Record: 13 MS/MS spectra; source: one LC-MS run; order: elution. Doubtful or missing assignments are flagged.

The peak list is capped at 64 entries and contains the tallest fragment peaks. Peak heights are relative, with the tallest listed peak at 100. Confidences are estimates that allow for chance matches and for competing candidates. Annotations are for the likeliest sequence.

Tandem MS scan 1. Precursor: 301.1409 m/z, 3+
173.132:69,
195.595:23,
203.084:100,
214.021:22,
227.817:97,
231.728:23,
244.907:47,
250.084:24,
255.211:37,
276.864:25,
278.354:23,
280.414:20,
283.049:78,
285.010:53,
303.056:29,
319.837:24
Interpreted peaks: no assignments
Peptide: no reliable match

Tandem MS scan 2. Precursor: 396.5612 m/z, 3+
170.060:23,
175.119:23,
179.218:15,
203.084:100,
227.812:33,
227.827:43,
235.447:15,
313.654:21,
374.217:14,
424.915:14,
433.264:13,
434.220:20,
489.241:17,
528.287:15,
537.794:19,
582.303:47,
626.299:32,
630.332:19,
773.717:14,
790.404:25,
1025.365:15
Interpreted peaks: y1 (175.12) | y9(2+) (537.79) | y4 (582.30) | y6 (790.40)
Peptide: IGKVHAPFYR, probability 90%

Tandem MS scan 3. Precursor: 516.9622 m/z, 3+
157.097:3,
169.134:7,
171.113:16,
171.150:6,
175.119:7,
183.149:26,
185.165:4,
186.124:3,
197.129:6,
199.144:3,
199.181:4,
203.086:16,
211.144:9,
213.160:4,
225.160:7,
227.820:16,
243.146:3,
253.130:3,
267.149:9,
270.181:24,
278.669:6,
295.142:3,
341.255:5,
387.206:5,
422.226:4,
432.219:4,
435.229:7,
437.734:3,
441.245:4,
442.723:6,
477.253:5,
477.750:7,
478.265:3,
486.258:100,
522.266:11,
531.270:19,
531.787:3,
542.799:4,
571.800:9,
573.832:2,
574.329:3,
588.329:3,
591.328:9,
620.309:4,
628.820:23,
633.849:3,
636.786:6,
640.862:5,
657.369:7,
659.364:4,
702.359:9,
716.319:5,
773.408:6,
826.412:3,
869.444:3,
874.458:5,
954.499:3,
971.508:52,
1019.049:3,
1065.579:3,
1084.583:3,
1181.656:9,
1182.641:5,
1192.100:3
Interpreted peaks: y1 (175.12) | a2 (199.18) | y3 (432.22) | y7(2+) (435.23) | y5 (657.37) | y7 (869.44) | y9 (1065.58)
Peptide: LLSAVPVPDPKEQR, probability 25%

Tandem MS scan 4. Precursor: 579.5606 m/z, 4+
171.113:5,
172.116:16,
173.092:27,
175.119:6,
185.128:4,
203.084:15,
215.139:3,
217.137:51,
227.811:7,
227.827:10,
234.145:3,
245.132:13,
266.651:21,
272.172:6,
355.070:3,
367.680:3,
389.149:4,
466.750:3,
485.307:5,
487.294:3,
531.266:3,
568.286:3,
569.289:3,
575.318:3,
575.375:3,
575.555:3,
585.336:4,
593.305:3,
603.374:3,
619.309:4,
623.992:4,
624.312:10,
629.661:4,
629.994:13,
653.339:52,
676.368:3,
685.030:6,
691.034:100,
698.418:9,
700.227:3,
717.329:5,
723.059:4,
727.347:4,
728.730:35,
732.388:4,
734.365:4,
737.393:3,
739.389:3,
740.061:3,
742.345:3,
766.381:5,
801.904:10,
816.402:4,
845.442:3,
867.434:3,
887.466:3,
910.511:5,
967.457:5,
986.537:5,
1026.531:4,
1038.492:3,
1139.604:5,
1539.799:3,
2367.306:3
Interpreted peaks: y1 (175.12) | IA internal (185.13) | TL internal (215.14) | a2 (217.14) | b2 (245.13) | y4(2+) (266.65) | y6(2+) (367.68) | y8(2+) (466.75) | y9(2+) (531.27) | y16(3+) (629.66) | y17(3+) (653.34) | y18(3+) (691.03) | y6-NH3 (717.33) | y19(3+) (728.73) | y14(2+) (801.90) | y7-NH3 (816.40)
Peptide: MLIAQRPTLTEEVVSDNRSR, probability 95%

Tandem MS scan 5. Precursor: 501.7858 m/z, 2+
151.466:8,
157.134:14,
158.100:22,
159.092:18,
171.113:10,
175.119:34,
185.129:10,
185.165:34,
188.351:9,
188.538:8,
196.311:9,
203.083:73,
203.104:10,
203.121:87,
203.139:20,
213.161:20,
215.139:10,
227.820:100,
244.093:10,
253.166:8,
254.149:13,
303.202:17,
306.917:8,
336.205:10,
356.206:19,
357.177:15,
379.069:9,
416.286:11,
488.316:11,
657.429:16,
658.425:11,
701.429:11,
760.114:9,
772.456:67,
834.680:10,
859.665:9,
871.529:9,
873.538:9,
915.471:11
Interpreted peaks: a2 (203.12) | DAG internal (244.09) | y3 (303.20) | DAGL internal (357.18) | y4 (416.29) | y7 (657.43) | y8 (772.46) | y9 (871.53)
Peptide: MVDAGLLGVK, probability 95%

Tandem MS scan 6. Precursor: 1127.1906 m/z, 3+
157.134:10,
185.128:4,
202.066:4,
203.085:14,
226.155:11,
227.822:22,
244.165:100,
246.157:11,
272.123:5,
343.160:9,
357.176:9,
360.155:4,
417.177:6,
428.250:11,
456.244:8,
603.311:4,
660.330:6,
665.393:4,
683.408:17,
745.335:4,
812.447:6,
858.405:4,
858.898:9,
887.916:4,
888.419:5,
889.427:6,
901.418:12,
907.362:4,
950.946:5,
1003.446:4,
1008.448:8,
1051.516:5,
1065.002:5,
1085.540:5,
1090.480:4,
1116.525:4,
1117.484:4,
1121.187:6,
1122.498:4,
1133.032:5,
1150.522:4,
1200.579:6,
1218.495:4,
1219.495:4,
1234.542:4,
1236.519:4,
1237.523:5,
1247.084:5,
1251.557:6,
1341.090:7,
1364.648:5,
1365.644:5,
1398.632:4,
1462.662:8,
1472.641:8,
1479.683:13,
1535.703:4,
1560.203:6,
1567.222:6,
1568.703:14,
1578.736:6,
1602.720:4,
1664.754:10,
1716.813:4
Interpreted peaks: no assignments
Peptide: no confident match

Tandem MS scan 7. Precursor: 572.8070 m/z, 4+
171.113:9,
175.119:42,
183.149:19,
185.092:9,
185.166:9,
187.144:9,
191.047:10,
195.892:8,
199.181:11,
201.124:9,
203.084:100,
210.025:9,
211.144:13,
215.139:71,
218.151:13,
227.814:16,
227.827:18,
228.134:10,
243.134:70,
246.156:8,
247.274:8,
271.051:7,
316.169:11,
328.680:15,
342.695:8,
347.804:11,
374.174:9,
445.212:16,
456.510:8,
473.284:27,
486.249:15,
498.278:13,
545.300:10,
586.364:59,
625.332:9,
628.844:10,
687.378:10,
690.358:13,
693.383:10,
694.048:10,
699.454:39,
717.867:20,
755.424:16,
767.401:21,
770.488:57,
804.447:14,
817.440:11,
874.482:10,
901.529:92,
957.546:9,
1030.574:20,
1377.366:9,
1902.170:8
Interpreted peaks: y2-NH3 (201.12) | y2 (218.15) | b6(2+) (328.68) | b4 (486.25) | y13(2+) (717.87) | b7 (755.42) | y14(2+) (767.40)
Peptide: KGYHVAVVDAALDRLEDAFAK, probability 90%

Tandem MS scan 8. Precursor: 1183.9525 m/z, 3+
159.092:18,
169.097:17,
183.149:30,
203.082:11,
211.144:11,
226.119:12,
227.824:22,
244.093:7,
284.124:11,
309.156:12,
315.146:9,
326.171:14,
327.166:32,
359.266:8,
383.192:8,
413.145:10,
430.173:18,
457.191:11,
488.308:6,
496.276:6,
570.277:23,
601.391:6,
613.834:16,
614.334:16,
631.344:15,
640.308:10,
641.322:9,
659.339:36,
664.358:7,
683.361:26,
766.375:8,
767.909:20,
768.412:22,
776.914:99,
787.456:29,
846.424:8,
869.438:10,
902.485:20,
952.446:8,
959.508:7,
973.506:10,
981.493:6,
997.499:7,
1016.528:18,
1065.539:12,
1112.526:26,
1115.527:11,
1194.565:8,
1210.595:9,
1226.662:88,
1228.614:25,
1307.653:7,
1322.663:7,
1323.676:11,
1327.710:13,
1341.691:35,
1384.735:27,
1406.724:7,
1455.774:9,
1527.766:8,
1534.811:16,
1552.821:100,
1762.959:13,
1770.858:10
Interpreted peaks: no assignments
Peptide: no peptide assigned

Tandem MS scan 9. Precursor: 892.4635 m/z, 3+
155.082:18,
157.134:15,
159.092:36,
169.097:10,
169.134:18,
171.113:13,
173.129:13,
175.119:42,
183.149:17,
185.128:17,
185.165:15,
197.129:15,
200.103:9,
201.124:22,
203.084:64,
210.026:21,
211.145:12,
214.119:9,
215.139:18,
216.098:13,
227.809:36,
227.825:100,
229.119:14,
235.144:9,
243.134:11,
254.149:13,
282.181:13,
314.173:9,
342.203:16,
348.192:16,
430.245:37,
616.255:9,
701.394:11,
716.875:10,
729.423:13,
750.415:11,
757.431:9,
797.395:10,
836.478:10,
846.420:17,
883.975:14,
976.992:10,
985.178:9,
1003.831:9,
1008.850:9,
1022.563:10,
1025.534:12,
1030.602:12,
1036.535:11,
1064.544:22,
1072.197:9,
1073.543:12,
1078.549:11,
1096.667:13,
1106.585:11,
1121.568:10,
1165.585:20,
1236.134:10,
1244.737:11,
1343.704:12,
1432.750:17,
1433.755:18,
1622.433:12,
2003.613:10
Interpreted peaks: a2 (157.13) | imm(W) (159.09) | y1 (175.12) | b2 (185.13) | b3 (348.19) | y14(2+) (716.88) | y6 (750.42) | y10 (1064.54) | y11 (1165.59) | y14 (1432.75) | y14 M+1 (1433.76)
Peptide: LAYVPGDVELWPGLTGGEAIDLFSR, probability 90%

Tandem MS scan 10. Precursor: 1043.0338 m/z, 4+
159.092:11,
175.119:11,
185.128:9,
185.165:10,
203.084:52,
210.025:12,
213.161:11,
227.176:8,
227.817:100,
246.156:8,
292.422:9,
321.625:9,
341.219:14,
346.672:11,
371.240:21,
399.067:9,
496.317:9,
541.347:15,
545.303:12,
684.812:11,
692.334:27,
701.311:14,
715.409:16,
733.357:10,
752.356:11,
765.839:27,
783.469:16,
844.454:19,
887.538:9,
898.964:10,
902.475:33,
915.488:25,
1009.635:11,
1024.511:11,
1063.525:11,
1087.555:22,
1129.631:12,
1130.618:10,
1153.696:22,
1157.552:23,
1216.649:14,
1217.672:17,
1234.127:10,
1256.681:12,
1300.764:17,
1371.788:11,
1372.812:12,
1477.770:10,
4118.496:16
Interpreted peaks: no assignments
Peptide: no reliable match

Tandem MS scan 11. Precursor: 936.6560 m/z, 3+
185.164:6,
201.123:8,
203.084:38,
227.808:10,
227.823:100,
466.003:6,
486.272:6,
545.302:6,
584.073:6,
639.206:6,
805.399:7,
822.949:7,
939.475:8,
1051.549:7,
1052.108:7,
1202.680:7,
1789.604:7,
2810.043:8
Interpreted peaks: no assignments
Peptide: no confident match

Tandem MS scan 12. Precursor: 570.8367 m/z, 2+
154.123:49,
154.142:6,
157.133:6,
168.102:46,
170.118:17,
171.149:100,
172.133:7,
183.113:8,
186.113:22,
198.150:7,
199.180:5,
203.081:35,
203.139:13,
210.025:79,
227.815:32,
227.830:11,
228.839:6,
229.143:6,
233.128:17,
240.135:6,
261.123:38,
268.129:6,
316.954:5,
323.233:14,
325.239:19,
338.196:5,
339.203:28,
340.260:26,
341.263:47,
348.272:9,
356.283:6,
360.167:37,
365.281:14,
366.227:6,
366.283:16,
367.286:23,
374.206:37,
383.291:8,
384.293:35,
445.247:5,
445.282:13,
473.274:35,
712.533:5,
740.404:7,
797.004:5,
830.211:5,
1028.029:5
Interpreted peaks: no assignments
Peptide: no peptide assigned

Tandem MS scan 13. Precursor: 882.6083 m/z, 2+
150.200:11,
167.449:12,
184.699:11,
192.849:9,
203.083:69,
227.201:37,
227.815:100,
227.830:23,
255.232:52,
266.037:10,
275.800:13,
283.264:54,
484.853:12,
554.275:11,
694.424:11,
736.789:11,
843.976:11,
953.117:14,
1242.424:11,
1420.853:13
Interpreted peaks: no assignments
Peptide: unidentified

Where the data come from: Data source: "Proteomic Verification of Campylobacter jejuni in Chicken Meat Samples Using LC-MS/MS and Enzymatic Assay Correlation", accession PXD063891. Bacterial colonies isolated from retail chicken meat, screened with a chromogenic hippuricase assay for Campylobacter jejuni, were analysed by shotgun proteomics to verify species identity. Isolates with both positive and negative enzymatic results were included. Protease used: trypsin. The mass spectrometer was Orbitrap Exploris 240.